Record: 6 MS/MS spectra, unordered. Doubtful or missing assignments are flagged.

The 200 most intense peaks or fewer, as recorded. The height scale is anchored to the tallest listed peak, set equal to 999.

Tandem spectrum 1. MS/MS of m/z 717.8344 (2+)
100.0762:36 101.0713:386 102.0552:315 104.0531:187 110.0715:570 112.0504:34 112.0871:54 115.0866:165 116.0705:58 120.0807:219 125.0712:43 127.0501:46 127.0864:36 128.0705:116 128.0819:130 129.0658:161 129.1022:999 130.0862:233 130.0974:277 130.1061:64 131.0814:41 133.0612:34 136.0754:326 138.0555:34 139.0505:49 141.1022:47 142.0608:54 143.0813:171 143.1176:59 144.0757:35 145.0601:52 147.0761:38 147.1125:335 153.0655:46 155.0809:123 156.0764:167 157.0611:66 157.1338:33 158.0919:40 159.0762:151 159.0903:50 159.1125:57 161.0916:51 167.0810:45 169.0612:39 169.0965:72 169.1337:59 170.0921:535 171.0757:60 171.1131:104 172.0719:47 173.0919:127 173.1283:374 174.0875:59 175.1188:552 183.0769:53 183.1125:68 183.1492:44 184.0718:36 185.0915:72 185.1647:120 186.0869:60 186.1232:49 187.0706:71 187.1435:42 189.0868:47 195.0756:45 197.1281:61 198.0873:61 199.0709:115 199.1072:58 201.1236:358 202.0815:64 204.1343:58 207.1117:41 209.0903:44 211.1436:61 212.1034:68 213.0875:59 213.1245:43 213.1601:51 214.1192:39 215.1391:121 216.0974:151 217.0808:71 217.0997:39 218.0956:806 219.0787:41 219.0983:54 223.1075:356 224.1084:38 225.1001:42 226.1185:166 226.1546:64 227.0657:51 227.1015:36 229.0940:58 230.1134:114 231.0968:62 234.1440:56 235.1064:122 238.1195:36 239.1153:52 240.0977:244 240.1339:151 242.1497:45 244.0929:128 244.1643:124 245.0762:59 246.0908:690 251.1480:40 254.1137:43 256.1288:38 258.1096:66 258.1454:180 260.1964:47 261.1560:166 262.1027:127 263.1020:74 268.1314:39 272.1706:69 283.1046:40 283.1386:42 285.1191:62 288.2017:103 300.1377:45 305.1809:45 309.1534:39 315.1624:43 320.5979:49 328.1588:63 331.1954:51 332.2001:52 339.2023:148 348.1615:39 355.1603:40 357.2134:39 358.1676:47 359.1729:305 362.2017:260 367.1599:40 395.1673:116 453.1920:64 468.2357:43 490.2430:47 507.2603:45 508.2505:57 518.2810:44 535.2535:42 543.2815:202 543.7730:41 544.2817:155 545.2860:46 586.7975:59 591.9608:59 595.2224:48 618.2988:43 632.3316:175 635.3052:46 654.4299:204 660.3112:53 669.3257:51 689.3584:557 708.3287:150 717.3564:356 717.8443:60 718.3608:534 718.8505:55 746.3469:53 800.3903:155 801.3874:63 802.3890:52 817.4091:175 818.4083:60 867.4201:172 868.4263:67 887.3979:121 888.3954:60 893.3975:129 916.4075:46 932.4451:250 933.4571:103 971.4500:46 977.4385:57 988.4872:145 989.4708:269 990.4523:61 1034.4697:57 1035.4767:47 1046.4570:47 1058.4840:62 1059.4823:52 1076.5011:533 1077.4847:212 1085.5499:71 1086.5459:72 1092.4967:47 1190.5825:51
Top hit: NMISGN[Deamidated]QGGGGVTGGK 98%
Modifications: deamidation on N6 | Chemical formula: C56H95N19O23S | Error: -1.8 ppm | Observed mass: 1433.654 Da
Ions assigned:
| m/z | ion |
|---|---|
| 129.1022 | y1-H2O |
| 218.0956 | a2 |
| 246.0908 | b2 |
| 689.3584 | y9 |
| 1076.5011 | y13 |
| 101.0713 | Imm-Q |
| 147.1125 | y1 |
| 359.1729 | b3 |
| 989.4708 | y12 |
| 362.2017 | y4 |
| 932.4451 | y11 |
| 130.0862 | y1-NH3 |
| 104.0531 | Imm-M |
| 258.1454 | internal ISG |
| 632.3316 | y8 |
| 817.4091 | y10 |
| 261.1560 | y3 |
| 800.3903 | y10-NH3 |
| 216.0974 | internal TGG |
| 240.1339 | internal ISG-H2O |
| 130.1061 | y1-H2O M+1 |
| 801.3874 | y10-NH3 M+1 |
| 1058.4840 | y13-H2O |
| 198.0873 | internal TGG-H2O |
| 818.4083 | y10 M+1 |
| 229.0940 | internal GGGG |
| 204.1343 | y2 |
| 219.0983 | a2 M+1 |
| 1059.4823 | y13-H2O M+1 |
| 802.3890 | y10-NH3 M+2 |
| 186.1232 | y2-H2O |
| 172.0719 | internal GGG |
| 971.4500 | y12-H2O |
| 214.1192 | internal GGV |
| 217.0997 | internal TGG M+1 |

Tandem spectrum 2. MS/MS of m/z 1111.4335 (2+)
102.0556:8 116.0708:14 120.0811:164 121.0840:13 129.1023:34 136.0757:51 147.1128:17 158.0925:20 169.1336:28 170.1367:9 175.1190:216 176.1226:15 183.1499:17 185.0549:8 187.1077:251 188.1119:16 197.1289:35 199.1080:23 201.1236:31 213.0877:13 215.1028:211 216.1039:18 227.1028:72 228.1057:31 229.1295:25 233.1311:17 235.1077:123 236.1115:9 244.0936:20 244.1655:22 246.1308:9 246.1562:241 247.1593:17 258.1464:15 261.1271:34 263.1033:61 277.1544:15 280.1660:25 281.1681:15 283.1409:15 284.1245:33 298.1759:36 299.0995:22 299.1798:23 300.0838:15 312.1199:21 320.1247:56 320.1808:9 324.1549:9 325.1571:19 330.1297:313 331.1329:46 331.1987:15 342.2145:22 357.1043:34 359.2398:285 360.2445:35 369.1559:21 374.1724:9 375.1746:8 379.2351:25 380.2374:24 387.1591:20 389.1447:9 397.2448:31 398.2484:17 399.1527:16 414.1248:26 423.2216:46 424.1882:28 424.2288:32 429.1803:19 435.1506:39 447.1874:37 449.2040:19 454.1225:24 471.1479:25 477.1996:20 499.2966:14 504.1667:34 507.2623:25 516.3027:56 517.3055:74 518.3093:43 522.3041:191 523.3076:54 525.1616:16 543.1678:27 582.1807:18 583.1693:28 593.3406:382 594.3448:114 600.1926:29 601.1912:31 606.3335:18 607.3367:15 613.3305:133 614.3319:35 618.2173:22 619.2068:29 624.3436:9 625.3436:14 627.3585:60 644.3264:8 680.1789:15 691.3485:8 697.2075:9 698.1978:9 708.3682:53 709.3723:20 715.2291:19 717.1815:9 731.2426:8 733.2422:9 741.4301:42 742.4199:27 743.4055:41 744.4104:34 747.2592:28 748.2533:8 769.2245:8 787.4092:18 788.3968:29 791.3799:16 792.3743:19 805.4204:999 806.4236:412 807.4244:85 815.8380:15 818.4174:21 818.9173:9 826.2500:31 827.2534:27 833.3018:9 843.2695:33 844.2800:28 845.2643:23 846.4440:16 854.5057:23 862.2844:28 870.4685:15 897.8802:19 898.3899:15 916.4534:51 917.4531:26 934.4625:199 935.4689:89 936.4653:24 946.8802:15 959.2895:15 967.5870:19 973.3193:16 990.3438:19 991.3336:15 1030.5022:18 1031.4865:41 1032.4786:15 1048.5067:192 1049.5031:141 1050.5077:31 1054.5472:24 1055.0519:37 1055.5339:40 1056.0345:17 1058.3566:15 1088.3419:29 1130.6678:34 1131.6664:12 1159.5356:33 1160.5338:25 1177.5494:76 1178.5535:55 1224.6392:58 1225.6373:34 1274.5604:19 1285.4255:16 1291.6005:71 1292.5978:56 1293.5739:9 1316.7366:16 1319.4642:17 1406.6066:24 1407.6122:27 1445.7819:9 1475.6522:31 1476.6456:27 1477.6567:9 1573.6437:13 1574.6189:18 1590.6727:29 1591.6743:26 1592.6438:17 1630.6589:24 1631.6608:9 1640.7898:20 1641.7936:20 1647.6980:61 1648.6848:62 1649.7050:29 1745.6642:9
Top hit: DVDFGDS[Phospho]DNENEPDAYLAR 95%
Modifications: phosphorylation on S7 | Chemical formula: C89H129N24O41P | Error: +1.8 ppm | Observed mass: 2220.852 Da
Ions assigned:
| m/z | ion |
|---|---|
| 805.4204 | y7 |
| 806.4236 | y7 M+1 |
| 593.3406 | y5 |
| 330.1297 | b3 |
| 359.2398 | y3 |
| 187.1077 | a2 |
| 246.1562 | y2 |
| 175.1190 | y1 |
| 215.1028 | b2 |
| 934.4625 | y8 |
| 1048.5067 | y9 |
| 522.3041 | y4 |
| 120.0811 | Imm-F |
| 1049.5031 | y9 M+1 |
| 235.1077 | internal AY |
| 594.3448 | y5 M+1 |
| 935.4689 | y8 M+1 |
| 807.4244 | y7 M+2 |
| 1177.5494 | y10 |
| 227.1028 | internal EP |
| 1291.6005 | y11 |
| 1647.6980 | y15-H3PO4 |
| 263.1033 | internal DF |
| 320.1247 | internal DFG |
| 1292.5978 | y11 M+1 |
| 1178.5535 | y10 M+1 |
| 523.3076 | y4 M+1 |
| 708.3682 | y6 |
| 136.0757 | Imm-Y |
| 916.4534 | y8-H2O |
| 331.1329 | b3 M+1 |
| 1031.4865 | y9-NH3 |
| 435.1506 | internal DFGD |
| 447.1874 | internal PDAY |
| 360.2445 | y3 M+1 |
| 284.1245 | internal PDA |
| 1159.5356 | y10-H2O |
| 1475.6522 | y13-H3PO4 |
| 1050.5077 | y9 M+2 |
| 1590.6727 | y14-H3PO4 |
| 788.3968 | y7-NH3 |
| 1476.6456 | y13-H3PO4 M+1 |
| 1407.6122 | y12 M+1 |
| 1591.6743 | y14-H3PO4 M+1 |
| 917.4531 | y8-H2O M+1 |
| 229.1295 | y2-NH3 |
| 1160.5338 | y10-H2O M+1 |
| 1406.6066 | y12 |
| 936.4653 | y8 M+2 |
| 199.1080 | internal EP-CO |
| 342.2145 | y3-NH3 |
| 312.1199 | b3-H2O |
| 709.3723 | y6 M+1 |
| 477.1996 | b4 |
| 244.0936 | internal NE |
| 158.0925 | y1-NH3 |
| 449.2040 | a4 |
| 1274.5604 | y11-NH3 |
| 897.8802 | y16-H3PO4²⁺ |
| 216.1039 | b2 M+1 |
| 1030.5022 | y9-H2O |
| 787.4092 | y7-H2O |
| 247.1593 | y2 M+1 |
| 1319.4642 | b12-H3PO4 |
| 188.1119 | a2 M+1 |
| 176.1226 | y1 M+1 |
| 277.1544 | internal YL |
| 898.3899 | y16-H3PO4²⁺ M+1 |
| 213.0877 | internal PD |
| 121.0840 | Imm-F M+1 |
| 1745.6642 | y15 |
| 1477.6567 | y13-H3PO4 M+2 |
| 236.1115 | internal AY M+1 |
| 833.3018 | b8-H3PO4 |
| 102.0556 | Imm-E |

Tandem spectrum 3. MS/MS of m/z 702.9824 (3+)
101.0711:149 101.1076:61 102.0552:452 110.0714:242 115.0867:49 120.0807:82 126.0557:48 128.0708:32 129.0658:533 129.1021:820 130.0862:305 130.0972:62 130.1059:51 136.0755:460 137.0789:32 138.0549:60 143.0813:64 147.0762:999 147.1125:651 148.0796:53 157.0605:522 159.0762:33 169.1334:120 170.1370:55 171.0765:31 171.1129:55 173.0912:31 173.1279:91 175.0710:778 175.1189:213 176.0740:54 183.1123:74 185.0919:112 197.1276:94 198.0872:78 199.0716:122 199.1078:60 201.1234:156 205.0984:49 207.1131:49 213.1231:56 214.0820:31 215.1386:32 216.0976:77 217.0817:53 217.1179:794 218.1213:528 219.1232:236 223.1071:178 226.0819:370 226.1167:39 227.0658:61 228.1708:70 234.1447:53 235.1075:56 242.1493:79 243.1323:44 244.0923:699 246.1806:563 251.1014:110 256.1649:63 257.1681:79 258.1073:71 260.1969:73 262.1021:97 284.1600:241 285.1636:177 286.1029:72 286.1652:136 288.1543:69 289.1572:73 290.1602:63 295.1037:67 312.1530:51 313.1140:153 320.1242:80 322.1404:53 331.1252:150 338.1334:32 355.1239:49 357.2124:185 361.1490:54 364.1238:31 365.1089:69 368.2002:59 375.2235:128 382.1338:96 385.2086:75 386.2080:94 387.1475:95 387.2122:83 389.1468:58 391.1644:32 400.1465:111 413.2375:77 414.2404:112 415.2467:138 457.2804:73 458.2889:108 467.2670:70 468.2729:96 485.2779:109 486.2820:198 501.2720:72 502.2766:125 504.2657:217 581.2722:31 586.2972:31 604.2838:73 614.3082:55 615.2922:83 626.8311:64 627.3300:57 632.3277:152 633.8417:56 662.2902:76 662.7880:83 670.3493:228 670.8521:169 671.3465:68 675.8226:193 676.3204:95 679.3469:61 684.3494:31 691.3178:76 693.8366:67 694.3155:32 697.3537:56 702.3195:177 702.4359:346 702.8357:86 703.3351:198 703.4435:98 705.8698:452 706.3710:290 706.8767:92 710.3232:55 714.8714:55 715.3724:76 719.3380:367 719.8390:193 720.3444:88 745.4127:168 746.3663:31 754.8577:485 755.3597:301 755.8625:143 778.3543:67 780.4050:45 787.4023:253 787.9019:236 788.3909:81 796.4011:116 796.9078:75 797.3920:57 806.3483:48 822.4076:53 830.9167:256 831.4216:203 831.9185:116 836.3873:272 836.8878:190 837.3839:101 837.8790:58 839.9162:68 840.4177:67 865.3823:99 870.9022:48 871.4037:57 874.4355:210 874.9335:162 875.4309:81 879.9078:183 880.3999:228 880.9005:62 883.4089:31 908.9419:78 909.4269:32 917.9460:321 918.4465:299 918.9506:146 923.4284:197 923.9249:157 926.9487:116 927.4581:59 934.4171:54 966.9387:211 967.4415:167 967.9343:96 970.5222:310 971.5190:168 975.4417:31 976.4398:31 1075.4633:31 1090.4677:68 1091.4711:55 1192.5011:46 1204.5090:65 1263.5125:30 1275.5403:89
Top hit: SSSSSYASGRS[Phospho]PQLQEEVK 95%
Modifications: phosphorylation on S11 | Chemical formula: C83H136N25O37P | Error: -0.6 ppm | Observed mass: 2105.925 Da
Ions assigned:
| m/z | ion |
|---|---|
| 147.0762 | a2 |
| 129.1021 | y1-H2O |
| 175.0710 | b2 |
| 244.0923 | b3-H2O |
| 147.1125 | y1 |
| 246.1806 | y2 |
| 157.0605 | b2-H2O |
| 754.8577 | y13²⁺ |
| 136.0755 | Imm-Y |
| 102.0552 | Imm-E |
| 705.8698 | y13-H3PO4²⁺ |
| 719.3380 | y12²⁺ |
| 917.9460 | y17-H3PO4²⁺ |
| 970.5222 | y8 |
| 130.0862 | y1-NH3 |
| 755.3597 | y13²⁺ M+1 |
| 918.4465 | y17-H3PO4²⁺ M+1 |
| 706.3710 | y13-H3PO4²⁺ M+1 |
| 836.3873 | y14²⁺ |
| 830.9167 | y15-H3PO4²⁺ |
| 787.4023 | y14-H3PO4²⁺ |
| 787.9019 | y14-H3PO4²⁺ M+1 |
| 670.3493 | y12-H3PO4²⁺ |
| 504.2657 | y4 |
| 966.9387 | y17²⁺ |
| 874.4355 | y16-H3PO4²⁺ |
| 831.4216 | y15-H3PO4²⁺ M+1 |
| 923.4284 | y16²⁺ |
| 719.8390 | y12²⁺ M+1 |
| 675.8226 | y11²⁺ |
| 836.8878 | y14²⁺ M+1 |
| 357.2124 | y3-H2O |
| 879.9078 | y15²⁺ |
| 223.1071 | internal SY-CO |
| 670.8521 | y12-H3PO4²⁺ M+1 |
| 971.5190 | y8 M+1 |
| 745.4127 | y6 |
| 967.4415 | y17²⁺ M+1 |
| 874.9335 | y16-H3PO4²⁺ M+1 |
| 923.9249 | y16²⁺ M+1 |
| 632.3277 | y5 |
| 331.1252 | b4-H2O |
| 101.0711 | Imm-Q |
| 918.9506 | y17-H3PO4²⁺ M+2 |
| 755.8625 | y13²⁺ M+2 |
| 375.2235 | y3 |
| 831.9185 | y15-H3PO4²⁺ M+2 |
| 251.1014 | internal SY |
| 837.3839 | y14²⁺ M+2 |
| 262.1021 | b3 |
| 676.3204 | y11²⁺ M+1 |
| 387.1475 | internal QEE |
| 706.8767 | y13-H3PO4²⁺ M+2 |
| 720.3444 | y12²⁺ M+2 |
| 615.2922 | y5-NH3 |
| 875.4309 | y16-H3PO4²⁺ M+2 |
| 320.1242 | internal SSY-H2O |
| 242.1493 | internal QL |
| 198.0872 | internal ASG-H2O |
| 216.0976 | internal ASG |
| 258.1073 | internal QE |
| 228.1708 | y2-H2O |
| 626.8311 | y11-H3PO4²⁺ |
| 101.1076 | Imm-K |
| 837.8790 | y14²⁺ M+3 |
| 871.4037 | y15-H2O²⁺ M+1 |
| 627.3300 | y11-H3PO4²⁺ M+1 |
| 235.1075 | internal YA |
| 614.3082 | y5-H2O |
| 176.0740 | b2 M+1 |
| 148.0796 | a2 M+1 |
| 322.1404 | internal SYA |
| 130.1059 | y1-H2O M+1 |
| 207.1131 | internal YA-CO |
| 870.9022 | y15-H2O²⁺ |
| 226.1167 | internal PQ |
| 159.0762 | internal AS |
| 338.1334 | internal SSY |
| 137.0789 | Imm-Y M+1 |

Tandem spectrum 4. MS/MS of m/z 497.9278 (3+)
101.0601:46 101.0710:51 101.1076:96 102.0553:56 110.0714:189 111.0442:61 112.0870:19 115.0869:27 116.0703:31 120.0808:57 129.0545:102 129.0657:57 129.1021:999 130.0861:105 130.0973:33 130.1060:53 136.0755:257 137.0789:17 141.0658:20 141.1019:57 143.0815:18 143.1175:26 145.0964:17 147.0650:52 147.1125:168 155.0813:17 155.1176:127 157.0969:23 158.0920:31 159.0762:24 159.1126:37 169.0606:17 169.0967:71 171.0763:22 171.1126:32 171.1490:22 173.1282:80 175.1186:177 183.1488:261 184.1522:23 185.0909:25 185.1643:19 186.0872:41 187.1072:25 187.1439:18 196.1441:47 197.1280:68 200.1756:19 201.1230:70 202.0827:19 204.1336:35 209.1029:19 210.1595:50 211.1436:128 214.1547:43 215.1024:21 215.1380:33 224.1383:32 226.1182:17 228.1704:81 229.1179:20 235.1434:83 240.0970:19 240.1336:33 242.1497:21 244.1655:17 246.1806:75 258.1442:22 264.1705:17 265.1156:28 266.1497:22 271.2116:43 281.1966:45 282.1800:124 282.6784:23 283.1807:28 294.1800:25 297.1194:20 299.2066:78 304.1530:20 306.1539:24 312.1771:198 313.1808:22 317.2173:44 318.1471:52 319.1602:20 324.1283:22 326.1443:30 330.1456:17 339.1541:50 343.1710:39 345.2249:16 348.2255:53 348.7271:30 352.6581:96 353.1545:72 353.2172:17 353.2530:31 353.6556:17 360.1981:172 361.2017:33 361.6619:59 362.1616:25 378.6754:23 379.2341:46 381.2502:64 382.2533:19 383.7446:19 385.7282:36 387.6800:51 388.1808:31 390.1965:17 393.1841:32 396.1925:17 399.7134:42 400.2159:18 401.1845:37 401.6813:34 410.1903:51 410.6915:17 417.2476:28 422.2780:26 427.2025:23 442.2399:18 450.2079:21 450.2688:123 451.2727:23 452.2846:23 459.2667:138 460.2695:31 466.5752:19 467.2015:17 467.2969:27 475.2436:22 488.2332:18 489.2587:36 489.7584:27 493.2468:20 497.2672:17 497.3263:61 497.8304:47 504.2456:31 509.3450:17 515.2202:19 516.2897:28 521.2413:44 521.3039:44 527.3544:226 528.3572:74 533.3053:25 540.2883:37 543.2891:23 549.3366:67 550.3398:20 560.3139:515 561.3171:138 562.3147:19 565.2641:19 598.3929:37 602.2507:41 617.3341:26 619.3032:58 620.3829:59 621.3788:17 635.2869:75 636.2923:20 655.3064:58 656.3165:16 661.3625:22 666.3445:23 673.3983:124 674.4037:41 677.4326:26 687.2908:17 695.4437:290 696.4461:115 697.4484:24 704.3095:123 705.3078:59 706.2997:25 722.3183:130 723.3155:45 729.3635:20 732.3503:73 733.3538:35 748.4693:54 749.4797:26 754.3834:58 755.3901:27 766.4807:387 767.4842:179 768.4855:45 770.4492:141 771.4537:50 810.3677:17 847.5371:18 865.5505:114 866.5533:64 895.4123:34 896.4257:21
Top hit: PAHSGANSPITVGQR 99%
Modifications: none | Chemical formula: C62H102N22O21 | Error: +1.7 ppm | Observed mass: 1490.762 Da
Ions assigned:
| m/z | ion |
|---|---|
| 560.3139 | y5 |
| 110.0714 | Imm-H |
| 175.1186 | y1 |
| 360.1981 | y3 |
| 770.4492 | y7 |
| 561.3171 | y5 M+1 |
| 459.2667 | y4 |
| 722.3183 | b8 |
| 673.3983 | y6 |
| 704.3095 | b8-H2O |
| 352.6581 | b8-H2O²⁺ |
| 635.2869 | b7 |
| 353.1545 | internal AHSG |
| 169.0967 | b2 |
| 361.6619 | b8²⁺ |
| 705.3078 | b8-H2O M+1 |
| 141.1019 | a2 |
| 318.1471 | b7²⁺ |
| 410.1903 | b9²⁺ |
| 101.0710 | Imm-Q |
| 771.4537 | y7 M+1 |
| 723.3155 | b8 M+1 |
| 521.2413 | b6 |
| 674.4037 | y6 M+1 |
| 343.1710 | y3-NH3 |
| 401.1845 | b9-H2O²⁺ |
| 385.7282 | y7²⁺ |
| 361.2017 | y3 M+1 |
| 240.1336 | internal TVG-H2O |
| 393.1841 | b4 |
| 158.0920 | y1-NH3 |
| 460.2695 | y4 M+1 |
| 362.1616 | b8²⁺ M+1 |
| 306.1539 | b3 |
| 543.2891 | y5-NH3 |
| 258.1442 | internal TVG |
| 450.2079 | b5 |
| 493.2468 | a6 |
| 636.2923 | b7 M+1 |
| 112.0870 | Imm-R-NH3 |
| 442.2399 | y4-NH3 |
| 410.6915 | b9²⁺ M+1 |

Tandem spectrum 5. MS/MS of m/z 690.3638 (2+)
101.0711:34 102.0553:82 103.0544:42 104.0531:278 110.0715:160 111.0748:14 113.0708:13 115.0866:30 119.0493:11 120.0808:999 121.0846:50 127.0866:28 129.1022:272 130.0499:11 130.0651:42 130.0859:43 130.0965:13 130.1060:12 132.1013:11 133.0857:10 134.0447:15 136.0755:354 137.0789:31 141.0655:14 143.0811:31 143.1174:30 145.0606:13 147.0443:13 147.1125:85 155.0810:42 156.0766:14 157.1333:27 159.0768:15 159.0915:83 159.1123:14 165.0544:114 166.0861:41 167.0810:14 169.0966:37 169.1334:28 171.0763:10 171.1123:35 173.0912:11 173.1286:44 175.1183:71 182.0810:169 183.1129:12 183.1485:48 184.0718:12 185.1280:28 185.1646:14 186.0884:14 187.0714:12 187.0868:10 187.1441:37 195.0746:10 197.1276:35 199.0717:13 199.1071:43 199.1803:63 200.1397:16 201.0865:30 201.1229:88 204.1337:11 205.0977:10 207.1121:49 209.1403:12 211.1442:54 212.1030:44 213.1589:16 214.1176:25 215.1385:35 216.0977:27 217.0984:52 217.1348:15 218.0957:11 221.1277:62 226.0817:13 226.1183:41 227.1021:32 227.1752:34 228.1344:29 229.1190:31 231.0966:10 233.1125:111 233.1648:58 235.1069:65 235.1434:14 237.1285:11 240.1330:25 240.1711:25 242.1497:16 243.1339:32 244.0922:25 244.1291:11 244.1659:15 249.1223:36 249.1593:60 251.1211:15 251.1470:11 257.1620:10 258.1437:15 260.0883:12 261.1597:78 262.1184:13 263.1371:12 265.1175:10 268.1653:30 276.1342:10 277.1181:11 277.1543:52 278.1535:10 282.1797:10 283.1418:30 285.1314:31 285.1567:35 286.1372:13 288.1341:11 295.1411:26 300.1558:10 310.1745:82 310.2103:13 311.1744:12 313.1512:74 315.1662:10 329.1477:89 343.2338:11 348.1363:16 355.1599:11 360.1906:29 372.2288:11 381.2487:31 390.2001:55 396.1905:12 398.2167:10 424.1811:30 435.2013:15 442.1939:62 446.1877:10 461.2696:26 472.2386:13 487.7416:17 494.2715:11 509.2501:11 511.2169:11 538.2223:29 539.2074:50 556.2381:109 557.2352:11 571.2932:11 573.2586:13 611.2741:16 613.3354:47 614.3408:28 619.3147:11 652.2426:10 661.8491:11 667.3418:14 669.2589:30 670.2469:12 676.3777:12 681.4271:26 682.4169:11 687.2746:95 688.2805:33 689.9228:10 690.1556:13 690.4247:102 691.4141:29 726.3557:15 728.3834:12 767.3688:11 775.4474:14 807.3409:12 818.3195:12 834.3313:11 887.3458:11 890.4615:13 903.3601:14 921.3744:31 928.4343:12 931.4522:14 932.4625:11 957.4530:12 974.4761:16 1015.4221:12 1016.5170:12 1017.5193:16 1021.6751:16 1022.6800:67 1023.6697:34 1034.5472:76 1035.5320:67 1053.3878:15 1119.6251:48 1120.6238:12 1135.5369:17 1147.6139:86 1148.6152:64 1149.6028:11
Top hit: not identified
Observed mass: 1378.713 Da

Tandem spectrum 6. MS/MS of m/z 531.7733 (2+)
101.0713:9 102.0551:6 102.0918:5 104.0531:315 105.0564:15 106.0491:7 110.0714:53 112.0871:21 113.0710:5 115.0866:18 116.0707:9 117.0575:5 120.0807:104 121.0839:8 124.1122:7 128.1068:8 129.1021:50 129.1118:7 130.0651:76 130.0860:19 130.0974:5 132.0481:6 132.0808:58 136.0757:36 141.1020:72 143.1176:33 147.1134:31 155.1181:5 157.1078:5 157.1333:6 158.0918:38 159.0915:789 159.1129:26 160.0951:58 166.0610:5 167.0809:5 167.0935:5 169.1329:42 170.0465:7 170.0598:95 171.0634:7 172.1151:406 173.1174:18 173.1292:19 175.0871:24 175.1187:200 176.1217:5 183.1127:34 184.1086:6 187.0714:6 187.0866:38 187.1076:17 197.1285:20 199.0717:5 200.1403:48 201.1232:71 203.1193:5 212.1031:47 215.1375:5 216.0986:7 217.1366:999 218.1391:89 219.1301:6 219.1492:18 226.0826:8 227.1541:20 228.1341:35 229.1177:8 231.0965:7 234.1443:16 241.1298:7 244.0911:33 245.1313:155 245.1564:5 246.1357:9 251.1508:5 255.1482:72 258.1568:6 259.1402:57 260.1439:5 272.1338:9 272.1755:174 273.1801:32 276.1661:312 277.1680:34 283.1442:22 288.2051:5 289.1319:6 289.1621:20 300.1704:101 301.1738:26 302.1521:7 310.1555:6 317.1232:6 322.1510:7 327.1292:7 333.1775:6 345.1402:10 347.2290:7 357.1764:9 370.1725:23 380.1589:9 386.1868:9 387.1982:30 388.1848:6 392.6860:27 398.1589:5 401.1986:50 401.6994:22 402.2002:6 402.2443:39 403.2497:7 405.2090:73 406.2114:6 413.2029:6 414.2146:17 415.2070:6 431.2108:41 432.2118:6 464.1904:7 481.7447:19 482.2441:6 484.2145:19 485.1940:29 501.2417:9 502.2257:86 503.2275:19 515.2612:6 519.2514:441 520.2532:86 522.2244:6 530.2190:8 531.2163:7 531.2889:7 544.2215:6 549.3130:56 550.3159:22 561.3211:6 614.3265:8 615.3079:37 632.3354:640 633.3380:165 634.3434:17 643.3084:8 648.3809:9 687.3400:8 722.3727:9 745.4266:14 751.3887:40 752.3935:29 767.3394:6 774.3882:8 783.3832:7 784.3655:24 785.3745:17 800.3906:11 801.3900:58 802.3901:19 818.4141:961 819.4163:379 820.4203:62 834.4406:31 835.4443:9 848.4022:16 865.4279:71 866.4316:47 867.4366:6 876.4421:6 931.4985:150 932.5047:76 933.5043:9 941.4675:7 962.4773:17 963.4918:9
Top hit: MLWLNETR 99%
Modifications: none | Chemical formula: C47H75N13O13S | Error: -0.7 ppm | Observed mass: 1061.532 Da | Specificity: one end was not made by the enzyme
Ions assigned:
| m/z | ion |
|---|---|
| 217.1366 | a2 |
| 818.4141 | y6 |
| 159.0915 | Imm-W |
| 632.3354 | y5 |
| 519.2514 | y4 |
| 819.4163 | y6 M+1 |
| 104.0531 | Imm-M |
| 276.1661 | y2 |
| 175.1187 | y1 |
| 272.1755 | internal LW-CO |
| 633.3380 | y5 M+1 |
| 245.1313 | b2 |
| 931.4985 | y7 |
| 300.1704 | internal LW |
| 218.1391 | a2 M+1 |
| 520.2532 | y4 M+1 |
| 502.2257 | y4-NH3 |
| 932.5047 | y7 M+1 |
| 405.2090 | y3 |
| 820.4203 | y6 M+2 |
| 801.3900 | y6-NH3 |
| 160.0951 | Imm-W M+1 |
| 259.1402 | y2-NH3 |
| 401.1986 | y6-NH3²⁺ |
| 200.1403 | internal LN-CO |
| 431.2108 | b3 |
| 158.0918 | y1-NH3 |
| 615.3079 | y5-NH3 |
| 228.1341 | internal LN |
| 277.1680 | y2 M+1 |
| 244.0911 | internal NE |
| 273.1801 | internal LW-CO M+1 |
| 387.1982 | y3-H2O |
| 301.1738 | internal LW M+1 |
| 401.6994 | y6-NH3²⁺ M+1 |
| 112.0871 | Imm-R-NH3 |
| 503.2275 | y4-NH3 M+1 |
| 802.3901 | y6-NH3 M+1 |
| 414.2146 | internal WLN |
| 634.3434 | y5 M+2 |
| 105.0564 | Imm-M M+1 |
| 345.1402 | internal NET |
| 357.1764 | internal LNE |
| 501.2417 | y4-H2O |
| 933.5043 | y7 M+2 |
| 246.1357 | b2 M+1 |
| 614.3265 | y5-H2O |
| 226.0826 | internal NE-H2O |
| 327.1292 | internal NET-H2O |
| 216.0986 | internal NE-CO |
| 231.0965 | internal ET |
| 129.1118 | Imm-R |
| 406.2114 | y3 M+1 |
| 102.0551 | Imm-E |
| 388.1848 | y3-NH3 |
| 258.1568 | y2-H2O |
| 402.2002 | y6-NH3²⁺ M+2 |
| 432.2118 | b3 M+1 |
| 413.2029 | b3-H2O |
| 260.1439 | y2-NH3 M+1 |
| 176.1217 | y1 M+1 |
| 157.1078 | y1-H2O |

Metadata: Organism(s): Drosophila melanogaster. Peptides were generated by digestion with trypsin. Spectra were recorded on Q Exactive using HCD fragmentation.